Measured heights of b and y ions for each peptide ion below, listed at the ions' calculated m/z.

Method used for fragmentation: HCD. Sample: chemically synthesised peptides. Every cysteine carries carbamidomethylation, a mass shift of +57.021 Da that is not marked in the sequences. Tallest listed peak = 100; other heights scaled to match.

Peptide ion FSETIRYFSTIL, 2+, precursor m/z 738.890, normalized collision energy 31
-----
1232.595 : 100 <b10+>,
245.186 : 39 <y2+>,
1044.515 : 30 <b8+>,
1131.547 : 24 <b9+>,
235.108 : 23 <b2+>,
897.446 : 21 <b7+>,
734.383 : 20 <b6+>,
132.102 : 18 <y1+>,
899.499 : 18 <y7+>,
1345.679 : 14 <b11+>,
1242.673 : 13 <y10+>,
1329.705 : 9 <y11+>,
465.198 : 8 <b4+>,
522.761 : 8 <b8++>,
449.227 : 7 <b7++>,
616.801 : 7 <b10++>,
364.150 : 6 <b3+>,
1012.583 : 6 <y8+>,
566.277 : 4 <b9++>
-----

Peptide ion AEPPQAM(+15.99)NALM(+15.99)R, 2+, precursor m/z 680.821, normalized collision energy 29
-----
580.781 : 100 <y10++>,
532.255 : 8 <y9++>,
1063.502 : 4 <y9+>,
201.087 : 2 <b2+>,
838.391 : 2 <y7+>,
1160.555 : 2 <y10+>,
966.450 : 1 <y8+>
-----

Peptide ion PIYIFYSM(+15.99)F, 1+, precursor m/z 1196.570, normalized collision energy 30
-----
374.207 : 100 <b3+>,
211.144 : 43 <b2+>,
487.292 : 31 <b4+>,
634.360 : 18 <b5+>,
400.154 : 12 <y3+>,
313.122 : 9 <y2+>,
797.423 : 6 <b6+>,
710.285 : 5 <y5+>
-----

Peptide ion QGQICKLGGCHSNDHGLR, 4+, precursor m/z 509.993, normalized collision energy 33
-----
605.263 : 100 <y11++>,
661.805 : 69 <y12++>,
482.283 : 56 <y4+>,
537.581 : 46 <y14+++>,
798.385 : 40 <y7+>,
345.224 : 31 <y3+>,
175.119 : 25 <y1+>,
186.087 : 25 <b2+>,
468.226 : 22 <y8++>,
575.275 : 20 <y15+++>,
711.353 : 20 <y6+>,
576.752 : 18 <y10++>,
725.852 : 18 <y13++>,
484.237 : 17 <y13+++>,
399.696 : 16 <y7++>,
805.867 : 14 <y14++>,
441.539 : 11 <y12+++>,
548.241 : 10 <y9++>,
597.310 : 10 <y5+>,
241.645 : 9 <y4++>,
636.969 : 9 <y17+++>,
403.844 : 6 <y11+++>,
314.146 : 5 <b3+>,
427.230 : 5 <b4+>,
935.444 : 5 <y8+>,
365.830 : 3 <y9+++>,
862.409 : 3 <y15++>,
288.203 : 2 <y2+>,
443.234 : 2 <b8++>
-----

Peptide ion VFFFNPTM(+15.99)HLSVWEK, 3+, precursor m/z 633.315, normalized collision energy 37
-----
247.144 : 100 <b2+>,
622.311 : 82 <y10++>,
648.335 : 58 <y5+>,
462.235 : 53 <y3+>,
898.478 : 50 <y7+>,
147.113 : 43 <y1+>,
761.419 : 38 <y6+>,
276.155 : 35 <y2+>,
1243.614 : 31 <y10+>,
679.332 : 19 <y11++>,
561.303 : 17 <y4+>,
573.784 : 15 <y9++>,
394.213 : 14 <b3+>,
1045.514 : 13 <y8+>,
449.743 : 11 <y7++>,
523.260 : 11 <y8++>,
752.377 : 10 <b6+>,
1146.561 : 9 <y9+>,
752.866 : 4 <y12++>,
826.401 : 3 <y13++>
-----

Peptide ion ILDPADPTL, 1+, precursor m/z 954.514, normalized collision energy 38
-----
330.202 : 100 <y3+>,
233.150 : 55 <y2+>,
342.202 : 33 <b3+>,
227.175 : 24 <b2+>,
445.229 : 13 <y4+>,
613.319 : 11 <y6+>,
132.102 : 5 <y1+>,
439.255 : 4 <b4+>,
510.292 : 4 <b5+>,
625.319 : 3 <b6+>
-----

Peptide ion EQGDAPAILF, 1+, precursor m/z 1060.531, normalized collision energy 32
-----
560.344 : 100 <y5+>,
669.284 : 49 <b7+>,
782.368 : 46 <b8+>,
501.194 : 42 <b5+>,
279.170 : 20 <y2+>,
258.108 : 19 <b2+>,
598.247 : 14 <b6+>,
631.381 : 11 <y6+>,
895.452 : 11 <b9+>,
430.157 : 9 <b4+>,
392.254 : 8 <y3+>,
315.130 : 4 <b3+>
-----